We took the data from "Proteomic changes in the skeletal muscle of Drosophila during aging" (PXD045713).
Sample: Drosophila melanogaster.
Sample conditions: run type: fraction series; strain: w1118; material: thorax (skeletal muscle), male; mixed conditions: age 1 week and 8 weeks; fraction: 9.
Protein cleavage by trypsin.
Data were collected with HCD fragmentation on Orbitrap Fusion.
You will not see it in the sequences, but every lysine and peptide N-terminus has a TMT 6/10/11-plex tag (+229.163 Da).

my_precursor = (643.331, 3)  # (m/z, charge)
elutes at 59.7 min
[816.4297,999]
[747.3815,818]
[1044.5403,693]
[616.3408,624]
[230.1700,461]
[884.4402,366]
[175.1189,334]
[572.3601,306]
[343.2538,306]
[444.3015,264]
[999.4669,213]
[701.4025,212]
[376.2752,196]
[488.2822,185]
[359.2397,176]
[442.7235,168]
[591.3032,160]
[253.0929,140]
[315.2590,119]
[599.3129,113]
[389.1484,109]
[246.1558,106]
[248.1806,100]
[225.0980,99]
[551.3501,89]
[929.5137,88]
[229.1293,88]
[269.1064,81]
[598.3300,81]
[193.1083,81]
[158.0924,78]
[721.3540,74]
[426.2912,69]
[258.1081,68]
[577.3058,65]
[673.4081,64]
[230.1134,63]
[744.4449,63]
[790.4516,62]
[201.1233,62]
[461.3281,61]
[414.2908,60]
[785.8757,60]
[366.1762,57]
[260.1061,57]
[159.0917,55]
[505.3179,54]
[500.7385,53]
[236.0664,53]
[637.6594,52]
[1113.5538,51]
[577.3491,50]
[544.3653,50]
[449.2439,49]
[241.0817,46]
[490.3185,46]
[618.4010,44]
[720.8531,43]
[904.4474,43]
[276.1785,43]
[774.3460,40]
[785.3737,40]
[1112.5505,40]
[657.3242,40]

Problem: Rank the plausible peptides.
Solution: LTQEDIDHMQEIAR
Estimated confidence: 99%

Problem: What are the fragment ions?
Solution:
m/z 158.0924: y1-NH3
m/z 175.1189: y1
m/z 225.0980: internal DH-CO
m/z 229.1293: y2-NH3
m/z 230.1134: internal TQ
m/z 230.1700: tag ion
m/z 246.1558: y2
m/z 253.0929: internal DH
m/z 258.1081: internal QE
m/z 260.1061: internal MQ
m/z 269.1064: internal HM
m/z 315.2590: a1
m/z 343.2538: b1
m/z 359.2397: y3
m/z 366.1762: internal IDH
m/z 389.1484: internal MQE
m/z 426.2912: b2-H2O
m/z 442.7235: y7++
m/z 444.3015: b2
m/z 488.2822: y4
m/z 544.3653: a3
m/z 572.3601: b3
m/z 591.3032: b8++
m/z 598.3300: y5-H2O
m/z 599.3129: y5-NH3
m/z 616.3408: y5
m/z 637.6594: prec-NH3+++
m/z 673.4081: a4
m/z 701.4025: b4
m/z 720.8531: b10++
m/z 721.3540: b10++ isotope
m/z 747.3815: y6
m/z 785.3737: b11++
m/z 785.8757: b11++ isotope
m/z 816.4297: b5
m/z 884.4402: y7
m/z 929.5137: b6
m/z 999.4669: y8
m/z 1044.5403: b7
m/z 1112.5505: y9
m/z 1113.5538: y9 isotope

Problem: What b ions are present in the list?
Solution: b1, b2, b3, b4, b5, b6, b7, b8, b10 and b11.

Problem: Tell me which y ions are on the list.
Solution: y1, y2, y3, y4, y5, y6, y7, y8 and y9.

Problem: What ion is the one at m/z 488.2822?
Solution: m/z 488.2822 corresponds to y4, i.e. the last 4 residues (EIAR), charge 1+.

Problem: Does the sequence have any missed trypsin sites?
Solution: The peptide contains none.